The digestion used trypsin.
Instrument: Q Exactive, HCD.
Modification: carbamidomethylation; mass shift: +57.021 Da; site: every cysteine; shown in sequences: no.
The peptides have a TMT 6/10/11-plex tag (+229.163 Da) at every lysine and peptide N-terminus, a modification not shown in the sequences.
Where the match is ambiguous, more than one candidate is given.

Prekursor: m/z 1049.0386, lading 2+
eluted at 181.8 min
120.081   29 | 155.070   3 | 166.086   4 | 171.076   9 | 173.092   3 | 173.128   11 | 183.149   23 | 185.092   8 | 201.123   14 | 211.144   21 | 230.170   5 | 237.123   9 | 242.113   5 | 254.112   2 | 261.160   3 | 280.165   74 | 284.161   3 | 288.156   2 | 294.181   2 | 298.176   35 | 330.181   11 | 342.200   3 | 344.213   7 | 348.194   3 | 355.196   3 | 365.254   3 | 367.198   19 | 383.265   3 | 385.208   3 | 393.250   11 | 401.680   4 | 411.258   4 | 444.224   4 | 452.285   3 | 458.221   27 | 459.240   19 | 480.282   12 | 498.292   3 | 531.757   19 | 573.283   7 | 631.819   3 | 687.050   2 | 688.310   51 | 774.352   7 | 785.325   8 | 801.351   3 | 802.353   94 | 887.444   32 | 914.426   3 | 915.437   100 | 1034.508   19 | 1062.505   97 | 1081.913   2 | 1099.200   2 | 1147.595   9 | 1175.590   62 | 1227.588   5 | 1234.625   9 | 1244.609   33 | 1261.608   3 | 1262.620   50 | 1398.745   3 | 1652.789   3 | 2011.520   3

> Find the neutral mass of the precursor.
From (m/z − 1.00728) × 2 we get 2096.063 Da.

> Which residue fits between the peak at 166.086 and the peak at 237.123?
They sit 71.037 apart, and that matches alanine (A) (residue mass 71.037).

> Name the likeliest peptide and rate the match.
NDNDNIFLSPLSISTAF
Conf.: very high, 99%

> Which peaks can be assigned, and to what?
915.437 is b6 | 1062.505 is b7 | 802.353 is b5 | 280.165 is LSP-H2O internal | 1175.590 is b8 | 688.310 is b4 | 1262.620 is b9 | 298.176 is LSP internal | 1244.609 is b9-H2O | 887.444 is a6 | 120.081 is imm(F) | 183.149 is PL-CO internal | 211.144 is PL internal | 459.240 is b2 | 1034.508 is a7 | 201.123 is LS internal | 330.181 is FLS-H2O internal | 173.128 is LS-CO internal | 1234.625 is a9 | 237.123 is y2 | 1147.595 is a8 | 785.325 is b5-NH3 | 185.092 is SP internal | 573.283 is b3 | 344.213 is b1 | 230.170 is cleaved tag | 411.258 is LSPL internal | 166.086 is y1 | 173.092 is TA internal | 261.160 is IF internal | 385.208 is SPLS internal | 498.292 is PLSIS internal | 348.194 is FLS internal | 288.156 is SIS internal

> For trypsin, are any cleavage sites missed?
None were missed.